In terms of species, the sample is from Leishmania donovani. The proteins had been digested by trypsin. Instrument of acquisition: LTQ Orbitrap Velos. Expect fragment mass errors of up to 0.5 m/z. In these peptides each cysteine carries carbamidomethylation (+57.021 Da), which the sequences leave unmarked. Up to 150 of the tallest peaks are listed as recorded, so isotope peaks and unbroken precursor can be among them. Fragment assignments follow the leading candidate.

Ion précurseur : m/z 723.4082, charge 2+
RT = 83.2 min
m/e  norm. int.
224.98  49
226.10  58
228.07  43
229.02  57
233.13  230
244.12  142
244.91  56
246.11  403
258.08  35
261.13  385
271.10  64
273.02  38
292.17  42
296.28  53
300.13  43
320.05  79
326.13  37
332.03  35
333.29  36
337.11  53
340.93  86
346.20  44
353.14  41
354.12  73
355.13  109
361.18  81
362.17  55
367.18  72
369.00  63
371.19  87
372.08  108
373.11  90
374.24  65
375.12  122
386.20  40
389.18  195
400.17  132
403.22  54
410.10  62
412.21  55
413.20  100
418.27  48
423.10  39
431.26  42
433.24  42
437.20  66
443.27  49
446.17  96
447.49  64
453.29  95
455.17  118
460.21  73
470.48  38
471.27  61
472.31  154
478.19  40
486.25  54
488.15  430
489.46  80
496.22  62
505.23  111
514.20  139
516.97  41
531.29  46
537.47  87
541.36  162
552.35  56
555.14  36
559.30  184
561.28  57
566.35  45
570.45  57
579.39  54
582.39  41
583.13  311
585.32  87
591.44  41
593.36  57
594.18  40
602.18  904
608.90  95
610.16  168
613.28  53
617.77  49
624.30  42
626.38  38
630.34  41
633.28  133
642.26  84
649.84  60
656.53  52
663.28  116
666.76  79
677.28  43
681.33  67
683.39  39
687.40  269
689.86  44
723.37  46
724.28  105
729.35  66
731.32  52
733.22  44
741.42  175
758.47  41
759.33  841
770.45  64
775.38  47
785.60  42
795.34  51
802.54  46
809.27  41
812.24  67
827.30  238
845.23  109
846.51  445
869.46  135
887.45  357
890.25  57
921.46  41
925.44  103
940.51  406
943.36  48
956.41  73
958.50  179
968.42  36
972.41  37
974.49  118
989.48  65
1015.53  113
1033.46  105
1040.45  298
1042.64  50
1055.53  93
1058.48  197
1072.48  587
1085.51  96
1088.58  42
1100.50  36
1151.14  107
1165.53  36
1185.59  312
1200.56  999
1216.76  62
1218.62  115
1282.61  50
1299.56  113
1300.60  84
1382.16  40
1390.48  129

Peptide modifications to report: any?
Modifications to report: none.

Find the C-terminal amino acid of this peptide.
That is lysine (K).

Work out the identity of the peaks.
ion	m/z
y2 +VK	246.11
y3 +D	361.18
y5 +AE	561.28
y7 +PT	759.33
y8 +K	887.45
y9 +A	958.50
y10 +G	1015.53
y11 +G	1072.48
y12 +L	1185.59
b2 +LF	261.13
b3 +L	374.24
b4 +G	431.26
b5 +G	488.15
b6 +A	559.30
b7 +K	687.40
b10 +PTA	956.41
b11 +E	1085.51
b12 +D	1200.56
b13 +V	1299.56
y2-18	228.07
y8-18	869.46
y11-17	1055.53
b4-18	413.20
b13-17	1282.61
a2	233.13
a3	346.20
a4	403.22
a5	460.21
a6	531.29
b13 13C	1300.60

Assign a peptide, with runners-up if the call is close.
LFLGGAKPTAEDVK
Estimated probability: 99%
Competing matches: none close

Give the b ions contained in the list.
b2, b3, b4, b5, b6, b7, b10, b11, b12 and b13.

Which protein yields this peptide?
Elongation factor 1-beta (LDBPK_340870, A0A3S5H7W1), residues 21 to 34 (other genes whose proteins hold it: 2).

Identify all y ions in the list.
y2, y3, y5, y7, y8, y9, y10, y11 and y12.